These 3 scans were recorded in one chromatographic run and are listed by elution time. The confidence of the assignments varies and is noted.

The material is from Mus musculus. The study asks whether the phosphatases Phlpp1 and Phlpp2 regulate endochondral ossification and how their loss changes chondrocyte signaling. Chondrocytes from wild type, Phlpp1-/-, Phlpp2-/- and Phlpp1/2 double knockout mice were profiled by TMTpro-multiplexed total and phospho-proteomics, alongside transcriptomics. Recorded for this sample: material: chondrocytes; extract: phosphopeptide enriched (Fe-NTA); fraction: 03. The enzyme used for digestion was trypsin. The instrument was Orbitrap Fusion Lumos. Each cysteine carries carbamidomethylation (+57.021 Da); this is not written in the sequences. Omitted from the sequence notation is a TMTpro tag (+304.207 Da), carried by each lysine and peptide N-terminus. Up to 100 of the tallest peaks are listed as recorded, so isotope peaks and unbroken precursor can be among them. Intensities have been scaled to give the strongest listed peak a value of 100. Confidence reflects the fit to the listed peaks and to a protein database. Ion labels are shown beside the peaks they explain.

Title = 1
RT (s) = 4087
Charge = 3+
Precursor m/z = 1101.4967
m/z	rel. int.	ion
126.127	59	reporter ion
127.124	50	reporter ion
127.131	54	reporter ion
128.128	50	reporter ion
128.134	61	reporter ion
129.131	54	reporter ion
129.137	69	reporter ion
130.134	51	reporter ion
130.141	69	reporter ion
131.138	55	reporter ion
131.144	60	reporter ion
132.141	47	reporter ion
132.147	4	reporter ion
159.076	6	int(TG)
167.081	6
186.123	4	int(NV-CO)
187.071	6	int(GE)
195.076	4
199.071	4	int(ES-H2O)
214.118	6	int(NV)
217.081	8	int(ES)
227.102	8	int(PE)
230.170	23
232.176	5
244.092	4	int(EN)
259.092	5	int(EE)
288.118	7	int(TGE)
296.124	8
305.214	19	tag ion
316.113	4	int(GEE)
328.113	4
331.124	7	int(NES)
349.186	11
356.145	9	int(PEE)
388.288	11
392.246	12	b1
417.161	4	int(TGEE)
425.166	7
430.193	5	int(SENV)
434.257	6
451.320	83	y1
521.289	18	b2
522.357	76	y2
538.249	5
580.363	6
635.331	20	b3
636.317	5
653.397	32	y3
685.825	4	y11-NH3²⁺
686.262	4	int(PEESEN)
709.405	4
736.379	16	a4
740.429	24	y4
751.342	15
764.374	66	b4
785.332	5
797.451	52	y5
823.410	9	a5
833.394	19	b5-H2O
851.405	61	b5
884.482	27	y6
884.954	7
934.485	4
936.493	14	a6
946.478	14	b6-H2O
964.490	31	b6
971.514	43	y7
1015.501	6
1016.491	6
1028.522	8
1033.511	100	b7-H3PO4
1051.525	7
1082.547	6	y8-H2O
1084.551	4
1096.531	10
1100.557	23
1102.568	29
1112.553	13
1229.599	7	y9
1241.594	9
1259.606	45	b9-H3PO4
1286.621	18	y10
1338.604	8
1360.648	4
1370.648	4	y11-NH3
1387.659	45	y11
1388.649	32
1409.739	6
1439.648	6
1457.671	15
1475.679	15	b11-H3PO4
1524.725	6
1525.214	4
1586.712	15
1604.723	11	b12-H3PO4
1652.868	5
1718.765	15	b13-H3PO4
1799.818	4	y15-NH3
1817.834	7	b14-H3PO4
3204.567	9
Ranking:
1. SENESLS(ph)PEESENVTGEESSGSMAK (99%)
Share of listed intensity explained: 83%
Observed mass: 3301.468 Da

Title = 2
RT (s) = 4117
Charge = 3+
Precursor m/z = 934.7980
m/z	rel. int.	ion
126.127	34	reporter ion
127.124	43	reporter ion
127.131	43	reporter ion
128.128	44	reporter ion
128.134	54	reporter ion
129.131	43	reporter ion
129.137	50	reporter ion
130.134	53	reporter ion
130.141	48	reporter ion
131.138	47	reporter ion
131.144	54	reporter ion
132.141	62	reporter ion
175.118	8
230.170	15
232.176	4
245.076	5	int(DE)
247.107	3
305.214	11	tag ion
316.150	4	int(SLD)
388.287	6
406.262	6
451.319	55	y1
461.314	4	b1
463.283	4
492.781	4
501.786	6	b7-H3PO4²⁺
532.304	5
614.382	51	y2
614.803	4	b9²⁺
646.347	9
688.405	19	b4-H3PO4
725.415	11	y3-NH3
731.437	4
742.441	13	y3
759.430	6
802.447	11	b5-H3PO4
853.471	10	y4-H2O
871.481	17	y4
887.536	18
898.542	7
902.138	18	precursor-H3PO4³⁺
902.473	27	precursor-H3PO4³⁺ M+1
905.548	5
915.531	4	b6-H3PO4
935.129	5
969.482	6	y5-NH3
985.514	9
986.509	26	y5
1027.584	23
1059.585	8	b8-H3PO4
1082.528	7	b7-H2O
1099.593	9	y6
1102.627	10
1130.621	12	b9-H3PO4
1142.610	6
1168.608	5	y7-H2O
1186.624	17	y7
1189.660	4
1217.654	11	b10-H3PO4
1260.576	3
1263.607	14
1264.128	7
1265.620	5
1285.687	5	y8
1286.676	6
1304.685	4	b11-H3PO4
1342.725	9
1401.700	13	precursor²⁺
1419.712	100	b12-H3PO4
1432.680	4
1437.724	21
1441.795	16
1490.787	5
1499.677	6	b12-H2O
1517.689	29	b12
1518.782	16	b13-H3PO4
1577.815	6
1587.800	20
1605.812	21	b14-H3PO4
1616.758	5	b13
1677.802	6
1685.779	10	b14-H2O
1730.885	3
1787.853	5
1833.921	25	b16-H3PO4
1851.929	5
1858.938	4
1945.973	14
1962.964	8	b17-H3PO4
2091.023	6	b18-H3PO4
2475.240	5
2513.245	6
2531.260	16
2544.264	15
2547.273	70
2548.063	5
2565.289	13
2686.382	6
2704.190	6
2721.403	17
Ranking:
1. RTGS(ph)NISGASSDVSLDEQYK (75%)
2. RT(ph)GSNISGASSDVSLDEQYK (25%)
Observed mass: 2801.372 Da

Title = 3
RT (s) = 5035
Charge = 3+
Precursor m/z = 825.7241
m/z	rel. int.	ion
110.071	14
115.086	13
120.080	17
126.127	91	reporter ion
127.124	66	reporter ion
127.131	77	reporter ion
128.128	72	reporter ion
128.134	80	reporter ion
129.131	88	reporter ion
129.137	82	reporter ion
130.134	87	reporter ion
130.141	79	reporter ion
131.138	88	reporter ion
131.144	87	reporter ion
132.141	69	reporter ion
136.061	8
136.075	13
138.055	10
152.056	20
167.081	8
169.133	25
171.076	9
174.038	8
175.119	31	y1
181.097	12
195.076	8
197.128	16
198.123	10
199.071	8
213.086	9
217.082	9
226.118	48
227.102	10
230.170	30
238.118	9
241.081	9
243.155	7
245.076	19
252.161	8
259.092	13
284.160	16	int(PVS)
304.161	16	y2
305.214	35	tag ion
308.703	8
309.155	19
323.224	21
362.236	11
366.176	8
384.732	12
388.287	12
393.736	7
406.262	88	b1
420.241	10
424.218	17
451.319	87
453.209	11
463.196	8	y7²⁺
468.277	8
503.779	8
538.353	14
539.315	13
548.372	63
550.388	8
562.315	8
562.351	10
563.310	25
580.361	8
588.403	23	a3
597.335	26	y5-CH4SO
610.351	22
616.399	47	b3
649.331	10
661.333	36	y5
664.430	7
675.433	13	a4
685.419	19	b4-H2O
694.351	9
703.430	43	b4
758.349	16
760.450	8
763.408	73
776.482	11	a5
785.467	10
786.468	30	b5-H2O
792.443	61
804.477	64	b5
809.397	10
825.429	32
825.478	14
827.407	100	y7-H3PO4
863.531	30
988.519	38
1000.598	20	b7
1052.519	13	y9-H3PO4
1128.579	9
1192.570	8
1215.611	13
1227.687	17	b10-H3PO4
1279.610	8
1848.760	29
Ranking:
1. TPISTPVSGT(ph)PQPS(ph)PM(ox)IER (90%)
2. TPISTPVS(ph)GTPQPS(ph)PM(ox)IER (10%)
Share of listed intensity explained: 58%
Observed mass: 2474.150 Da